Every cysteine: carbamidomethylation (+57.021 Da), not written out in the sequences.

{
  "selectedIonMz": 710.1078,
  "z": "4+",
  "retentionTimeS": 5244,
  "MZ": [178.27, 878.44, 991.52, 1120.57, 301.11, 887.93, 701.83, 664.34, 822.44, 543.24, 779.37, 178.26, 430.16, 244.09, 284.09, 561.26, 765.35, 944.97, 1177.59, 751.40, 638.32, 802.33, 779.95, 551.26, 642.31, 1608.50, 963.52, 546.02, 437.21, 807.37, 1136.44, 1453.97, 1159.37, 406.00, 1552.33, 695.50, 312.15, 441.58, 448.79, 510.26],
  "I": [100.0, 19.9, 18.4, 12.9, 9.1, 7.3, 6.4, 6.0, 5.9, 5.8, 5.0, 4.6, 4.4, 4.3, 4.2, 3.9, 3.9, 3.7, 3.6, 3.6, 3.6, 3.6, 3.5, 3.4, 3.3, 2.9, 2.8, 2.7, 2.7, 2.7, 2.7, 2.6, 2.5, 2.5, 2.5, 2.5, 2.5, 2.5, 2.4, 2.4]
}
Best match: DQRTEGDSQEM[Oxidation]VRLLLQAIQSFEK
Probability: 90%
Cleavages seen: 7 of 23 | Organism: Homo sapiens | Measured neutral mass: 2836.402 Da
Peak identities: 244.09 is b2, 510.26 is y4, 638.32 is y5, 751.40 is y6, 802.33 is b7, 822.44 is y7, 887.93 is b15++

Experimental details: This sample is of Homo sapiens origin. Sample details: material: recombinant IKKbeta with IkBalpha peptide. The protein sample was treated with trypsin for digestion. The mass spectrometer was Orbitrap Fusion Lumos.